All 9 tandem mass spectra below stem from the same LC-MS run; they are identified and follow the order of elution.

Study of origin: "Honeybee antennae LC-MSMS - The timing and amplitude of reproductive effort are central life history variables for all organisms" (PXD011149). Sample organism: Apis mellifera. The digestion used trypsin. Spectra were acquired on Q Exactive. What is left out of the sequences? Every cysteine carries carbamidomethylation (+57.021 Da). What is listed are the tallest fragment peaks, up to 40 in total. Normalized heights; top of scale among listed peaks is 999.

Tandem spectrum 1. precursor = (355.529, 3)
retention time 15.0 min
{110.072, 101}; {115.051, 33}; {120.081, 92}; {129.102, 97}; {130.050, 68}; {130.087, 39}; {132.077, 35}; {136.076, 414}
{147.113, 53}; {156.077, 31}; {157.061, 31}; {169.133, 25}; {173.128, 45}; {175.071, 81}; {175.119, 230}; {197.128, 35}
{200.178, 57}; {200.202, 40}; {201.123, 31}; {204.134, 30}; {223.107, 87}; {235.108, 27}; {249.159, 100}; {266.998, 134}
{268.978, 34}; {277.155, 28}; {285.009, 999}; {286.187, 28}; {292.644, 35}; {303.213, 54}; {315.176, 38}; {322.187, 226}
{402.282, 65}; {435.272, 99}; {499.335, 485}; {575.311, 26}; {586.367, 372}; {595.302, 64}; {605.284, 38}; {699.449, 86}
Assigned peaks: 175.119 -> y(1)+ +R, 303.213 -> y(2)+ +K, 402.282 -> y(3)+ +V, 499.335 -> y(4)+ +P, 586.367 -> y(5)+ +S, 699.449 -> y(6)+ +L, 286.187 -> y(2)-NH3+, 175.071 -> a(2)+, 136.076 -> immonium Y
Best hit: DSYLSPVKR, probability 99%
From protein: Uncharacterized protein LOC409805 isoform X1 (LOC409805, A0A7M7GQ12)
Order taken from the database: D1-Y3

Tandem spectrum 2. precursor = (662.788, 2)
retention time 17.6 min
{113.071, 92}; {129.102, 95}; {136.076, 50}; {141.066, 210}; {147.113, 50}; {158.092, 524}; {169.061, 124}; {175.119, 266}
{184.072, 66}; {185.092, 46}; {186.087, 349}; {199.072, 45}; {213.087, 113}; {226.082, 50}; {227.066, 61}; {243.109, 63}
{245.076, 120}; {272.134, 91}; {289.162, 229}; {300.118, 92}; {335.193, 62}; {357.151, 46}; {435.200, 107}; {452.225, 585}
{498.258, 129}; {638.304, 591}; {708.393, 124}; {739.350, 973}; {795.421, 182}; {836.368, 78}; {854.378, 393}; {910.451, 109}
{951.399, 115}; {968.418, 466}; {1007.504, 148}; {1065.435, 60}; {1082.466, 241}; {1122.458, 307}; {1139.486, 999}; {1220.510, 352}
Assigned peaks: 175.119 -> y(1)+ +R, 289.162 -> y(2)+ +N, 452.225 -> y(3)+ +Y, 638.304 -> y(4)+ +W, 739.350 -> y(5)+ +T, 854.378 -> y(6)+ +D, 968.418 -> y(7)+ +N, 1082.466 -> y(8)+ +N, 1139.486 -> y(9)+ +G, 186.087 -> b(2)+ +NA, 243.109 -> b(3)+ +G, 357.151 -> b(4)+ +N, 272.134 -> y(2)-NH3+, 435.200 -> y(3)-NH3+, 836.368 -> y(6)-H2O+, 951.399 -> y(7)-NH3+, 1065.435 -> y(8)-NH3+, 1122.458 -> y(9)-NH3+, 169.061 -> b(2)-NH3+, 226.082 -> b(3)-NH3+, 158.092 -> a(2)+, 136.076 -> immonium Y
Best hit: NAGNNDTWYNR, probability 99%
From protein: Indole-3-acetaldehyde oxidase (LOC724933, A0A7M7IGD2)
Order taken from the database: N1-A2

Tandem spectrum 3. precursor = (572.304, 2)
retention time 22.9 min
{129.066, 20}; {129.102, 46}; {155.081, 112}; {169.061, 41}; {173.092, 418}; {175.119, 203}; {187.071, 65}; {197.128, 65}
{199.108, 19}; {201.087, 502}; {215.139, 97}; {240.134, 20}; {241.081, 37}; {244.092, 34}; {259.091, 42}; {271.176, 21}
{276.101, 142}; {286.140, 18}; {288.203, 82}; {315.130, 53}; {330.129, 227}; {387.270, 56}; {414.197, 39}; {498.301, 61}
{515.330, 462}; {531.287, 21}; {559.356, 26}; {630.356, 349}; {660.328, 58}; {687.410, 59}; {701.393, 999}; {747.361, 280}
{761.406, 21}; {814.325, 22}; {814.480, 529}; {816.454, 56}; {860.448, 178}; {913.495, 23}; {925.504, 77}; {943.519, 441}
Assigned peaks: 175.119 -> y(1)+ +R, 288.203 -> y(2)+ +I, 387.270 -> y(3)+ +V, 515.330 -> y(4)+ +Q, 630.356 -> y(5)+ +D, 701.393 -> y(6)+ +A, 814.480 -> y(7)+ +I, 943.519 -> y(8)+ +E, 201.087 -> b(2)+ +AE, 330.129 -> b(3)+ +E, 271.176 -> y(2)-NH3+, 498.301 -> y(4)-NH3+, 925.504 -> y(8)-H2O+, 173.092 -> a(2)+, 187.071 -> int. AD, 241.081 -> int. EE-H2O, 244.092 -> int. DQ, 259.091 -> int. EE, 315.130 -> int. ADQ, 414.197 -> int. ADQV
Best hit: AEEIADQVIR, probability 99%
From protein: Surfeit locus protein 4 homolog (552234, A0A7M7RBK1)
Order taken from the database: A1-E2

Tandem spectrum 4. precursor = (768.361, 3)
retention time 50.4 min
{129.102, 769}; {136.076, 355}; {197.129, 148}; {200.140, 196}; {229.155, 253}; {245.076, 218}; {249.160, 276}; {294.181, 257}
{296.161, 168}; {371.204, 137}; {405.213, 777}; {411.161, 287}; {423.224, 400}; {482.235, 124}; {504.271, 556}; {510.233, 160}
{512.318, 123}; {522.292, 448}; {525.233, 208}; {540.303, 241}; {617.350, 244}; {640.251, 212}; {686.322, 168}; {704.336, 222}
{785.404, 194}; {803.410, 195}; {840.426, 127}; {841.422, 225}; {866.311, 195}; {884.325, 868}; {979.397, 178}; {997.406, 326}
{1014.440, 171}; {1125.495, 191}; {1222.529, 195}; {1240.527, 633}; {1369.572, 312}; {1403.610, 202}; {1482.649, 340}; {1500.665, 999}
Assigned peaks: 504.271 -> y(4)+, 617.350 -> y(5)+ +L, 1403.610 -> y(13)+, 1500.665 -> y(14)+ +P, 405.213 -> b(3)+ +LYQ, 704.336 -> b(8)+, 803.410 -> b(9)+ +V, 1482.649 -> y(14)-H2O+, 686.322 -> b(8)-H2O+, 785.404 -> b(9)-H2O+, 249.160 -> a(2)+, 294.181 -> int. VPP, 296.161 -> int. PPT, 525.233 -> int. PPTGGD, 136.076 -> immonium Y
Best hit: LYQGAGGGVPPTGGDDEDLKDEL, probability 90%
From protein: Endoplasmic reticulum chaperone BIP (Hsc70-3, A0A7M6URI6)
Order taken from the database: L1-Q3, G4-G8, P11-D18, K20-L23

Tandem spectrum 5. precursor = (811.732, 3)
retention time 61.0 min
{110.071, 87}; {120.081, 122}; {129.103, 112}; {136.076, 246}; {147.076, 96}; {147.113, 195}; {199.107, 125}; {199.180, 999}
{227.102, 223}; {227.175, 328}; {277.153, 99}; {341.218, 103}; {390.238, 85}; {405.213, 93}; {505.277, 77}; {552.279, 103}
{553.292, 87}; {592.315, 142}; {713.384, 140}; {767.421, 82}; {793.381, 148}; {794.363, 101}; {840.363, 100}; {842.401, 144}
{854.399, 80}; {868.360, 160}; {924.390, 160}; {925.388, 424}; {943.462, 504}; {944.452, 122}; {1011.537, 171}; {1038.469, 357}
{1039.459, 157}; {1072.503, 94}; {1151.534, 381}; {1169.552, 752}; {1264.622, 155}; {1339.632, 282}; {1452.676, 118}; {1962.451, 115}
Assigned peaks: 147.113 -> y(1)+ +K, 505.277 -> y(4)+ +CVV, 592.315 -> y(5)+ +S, 842.401 -> y(7)+ +SY, 943.462 -> y(8)+ +T, 1072.503 -> y(9)+ +E, 1169.552 -> y(10)+ +P, 1339.632 -> y(12)+ +GI, 227.175 -> b(2)+ +LI, 341.218 -> b(3)+ +N, 1151.534 -> b(10)+, 1264.622 -> b(11)+ +I, 129.103 -> y(1)-H2O+, 1038.469 -> y(18)-NH3++, 199.180 -> a(2)+, 199.107 -> int. PE-CO, 227.102 -> int. PE, 110.071 -> immonium H, 136.076 -> immonium Y
Best hit: LINMDQEHLGIPETSYSCVVK, probability 99%
From protein: DNA sliding clamp PCNA (727275, A0A7M7G2W6)
Order taken from the database: M4-L9, S15-Y16, C18-V20

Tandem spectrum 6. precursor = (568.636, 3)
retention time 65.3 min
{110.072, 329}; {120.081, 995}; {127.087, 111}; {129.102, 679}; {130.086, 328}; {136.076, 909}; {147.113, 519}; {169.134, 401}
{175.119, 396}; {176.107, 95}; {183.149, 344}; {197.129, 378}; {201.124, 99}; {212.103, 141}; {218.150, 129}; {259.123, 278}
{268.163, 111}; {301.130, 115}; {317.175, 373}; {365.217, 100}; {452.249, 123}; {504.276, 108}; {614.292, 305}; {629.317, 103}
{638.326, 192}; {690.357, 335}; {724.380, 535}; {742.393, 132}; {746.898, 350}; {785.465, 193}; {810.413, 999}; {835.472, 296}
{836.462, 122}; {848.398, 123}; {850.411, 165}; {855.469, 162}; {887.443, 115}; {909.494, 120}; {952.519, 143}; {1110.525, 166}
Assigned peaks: 147.113 -> y(1)+ +K, 218.150 -> y(2)+ +A, 365.217 -> y(3)+ +F, 452.249 -> y(4)+ +S, 638.326 -> y(5)+ +W, 850.411 -> y(7)+ +PD, 1110.525 -> y(9)+ +PY, 690.357 -> y(11)++ +LR, 746.898 -> y(12)++ +L, 212.103 -> b(3)+ +GGP, 129.102 -> y(1)-H2O+, 130.086 -> y(1)-NH3+, 201.124 -> y(2)-NH3+, 268.163 -> int. GPL, 120.081 -> immonium F, 136.076 -> immonium Y
Best hit: GGPLLRPYPDWSFAK, probability 99%
From protein: Major royal jelly protein 3 (Mrjp3, Q17060)
Order taken from the database: G1-P3, L5-R6, P7-Y8, P9-D10

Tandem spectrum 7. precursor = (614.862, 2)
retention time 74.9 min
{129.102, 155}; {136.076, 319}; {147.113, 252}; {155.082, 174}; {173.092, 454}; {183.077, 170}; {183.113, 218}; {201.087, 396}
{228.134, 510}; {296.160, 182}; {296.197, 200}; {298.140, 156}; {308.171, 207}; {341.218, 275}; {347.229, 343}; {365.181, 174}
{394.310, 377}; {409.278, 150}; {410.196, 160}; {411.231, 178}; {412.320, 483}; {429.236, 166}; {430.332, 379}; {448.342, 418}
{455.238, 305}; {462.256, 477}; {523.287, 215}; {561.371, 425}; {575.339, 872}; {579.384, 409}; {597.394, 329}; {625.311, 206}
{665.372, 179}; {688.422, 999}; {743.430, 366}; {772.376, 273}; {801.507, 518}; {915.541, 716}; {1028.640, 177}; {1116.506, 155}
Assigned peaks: 147.113 -> y(1)+ +K, 347.229 -> y(3)+ +SI, 462.256 -> y(4)+ +D, 575.339 -> y(5)+ +I, 688.422 -> y(6)+ +I, 801.507 -> y(7)+ +L, 915.541 -> y(8)+ +N, 1028.640 -> y(9)+ +L, 201.087 -> b(2)+ +EA, 129.102 -> y(1)-H2O+, 183.077 -> b(2)-H2O+, 296.160 -> b(3)-H2O+, 523.287 -> b(5)-H2O+, 173.092 -> a(2)+, 228.134 -> int. LN, 341.218 -> int. LNL, 429.236 -> int. IIDS
Best hit: EALNLIIDSIK, probability 99%
From protein: Enolase (LOC552678, A0A7M7SRI2)
Order taken from the database: E1-A2, S9-I10

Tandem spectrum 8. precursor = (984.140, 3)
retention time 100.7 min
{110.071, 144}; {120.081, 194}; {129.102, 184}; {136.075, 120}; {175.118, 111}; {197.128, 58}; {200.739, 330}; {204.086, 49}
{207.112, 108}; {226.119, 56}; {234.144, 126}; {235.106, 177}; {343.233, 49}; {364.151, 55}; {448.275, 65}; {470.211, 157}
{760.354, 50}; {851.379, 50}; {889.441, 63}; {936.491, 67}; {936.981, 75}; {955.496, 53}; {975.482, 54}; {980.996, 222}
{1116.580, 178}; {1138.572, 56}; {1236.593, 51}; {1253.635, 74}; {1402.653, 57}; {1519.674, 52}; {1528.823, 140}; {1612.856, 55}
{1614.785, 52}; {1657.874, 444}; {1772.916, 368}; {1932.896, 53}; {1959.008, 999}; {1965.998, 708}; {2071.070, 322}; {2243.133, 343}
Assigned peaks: 175.118 -> y(1)+ +R, 1528.823 -> y(13)+, 1657.874 -> y(14)+ +E, 1772.916 -> y(15)+ +D, 936.491 -> y(16)++ +V, 1959.008 -> y(17)+ +S, 2243.133 -> y(20)+ +GNI, 364.151 -> b(3)+ +FDT, 1138.572 -> y(10)-NH3+, 235.106 -> a(2)+, 120.081 -> immonium F
Best hit: FDTDNDGNISVDEFIIGIRPPMSQNR, probability 90%
From protein: Calcyphosin-like protein (409367, A0A7M7R3B3)
Order taken from the database: F1-T3, D4-D6, G7-I9, F14-N25

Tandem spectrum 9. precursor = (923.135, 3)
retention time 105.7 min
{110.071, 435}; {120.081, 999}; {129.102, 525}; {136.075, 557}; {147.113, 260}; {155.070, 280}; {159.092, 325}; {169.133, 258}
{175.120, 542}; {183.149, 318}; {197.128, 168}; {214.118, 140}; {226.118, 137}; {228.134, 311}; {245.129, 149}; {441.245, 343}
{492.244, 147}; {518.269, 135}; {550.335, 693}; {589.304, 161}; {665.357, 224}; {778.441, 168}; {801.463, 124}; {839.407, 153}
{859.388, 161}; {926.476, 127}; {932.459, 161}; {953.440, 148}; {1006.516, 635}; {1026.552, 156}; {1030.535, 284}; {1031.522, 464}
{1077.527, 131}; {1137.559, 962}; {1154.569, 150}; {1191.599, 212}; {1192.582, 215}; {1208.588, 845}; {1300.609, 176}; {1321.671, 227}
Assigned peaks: 175.120 -> y(1)+ +R, 550.335 -> y(4)+ +YIV, 665.357 -> y(5)+ +D, 778.441 -> y(6)+ +L, 1006.516 -> y(8)+ +NN, 1137.559 -> y(9)+ +M, 1208.588 -> y(10)+ +A, 1321.671 -> y(11)+ +L, 214.118 -> b(3)+ +GVG, 441.245 -> b(5)+ +VQ, 1191.599 -> y(10)-NH3+, 839.407 -> b(9)-H2O+, 129.102 -> a(2)+, 228.134 -> int. VQ, 120.081 -> immonium F, 136.075 -> immonium Y
Best hit: GVGVQFGPDVTQNFLAMNNLDYIVR, probability 90%
From protein: Serine/threonine-protein phosphatase 5 (551854, A0A7M7H0M3)
Order taken from the database: G1-G3, V4-Q5, F6-F14, Y22-V24